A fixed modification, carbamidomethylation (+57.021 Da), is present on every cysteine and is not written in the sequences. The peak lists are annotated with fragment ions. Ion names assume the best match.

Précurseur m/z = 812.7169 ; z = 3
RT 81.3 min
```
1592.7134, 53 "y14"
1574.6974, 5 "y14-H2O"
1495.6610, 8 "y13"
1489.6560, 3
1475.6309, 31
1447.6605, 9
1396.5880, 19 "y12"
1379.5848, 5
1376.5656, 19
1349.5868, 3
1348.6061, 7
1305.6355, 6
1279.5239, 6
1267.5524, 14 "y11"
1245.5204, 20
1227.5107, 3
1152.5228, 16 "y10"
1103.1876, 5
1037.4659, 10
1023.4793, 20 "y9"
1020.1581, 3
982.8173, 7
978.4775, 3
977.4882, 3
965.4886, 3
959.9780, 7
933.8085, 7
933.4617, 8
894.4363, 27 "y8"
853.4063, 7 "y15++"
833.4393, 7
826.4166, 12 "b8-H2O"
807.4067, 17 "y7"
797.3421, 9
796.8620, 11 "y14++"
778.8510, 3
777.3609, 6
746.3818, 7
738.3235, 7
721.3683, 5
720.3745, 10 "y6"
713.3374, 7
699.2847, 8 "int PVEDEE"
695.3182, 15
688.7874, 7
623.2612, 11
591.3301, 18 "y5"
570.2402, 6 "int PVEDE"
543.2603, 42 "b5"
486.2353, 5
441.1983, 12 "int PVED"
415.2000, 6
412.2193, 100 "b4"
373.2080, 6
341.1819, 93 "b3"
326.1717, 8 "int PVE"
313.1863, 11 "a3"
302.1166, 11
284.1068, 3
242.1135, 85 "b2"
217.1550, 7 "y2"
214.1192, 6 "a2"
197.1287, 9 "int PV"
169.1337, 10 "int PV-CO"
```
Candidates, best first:
1. [+42.0106]-AQVAMSTLPVEDEESSESRMVV: confident
PTMs: acetylation on the N-terminus
Molecular formula: C100H166N26O40S2
Error: +3.8 ppm
Backbone bonds with an ion: 16 of 21
Protein: General transcription factor II-I (GTF2I, P78347)
Position in protein: 2-23
Order not fixed by the main ion series: A1-Q2, S6-T7, S18-M20

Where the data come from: Sample source (organism): Homo sapiens. Fragmentation used: HCD.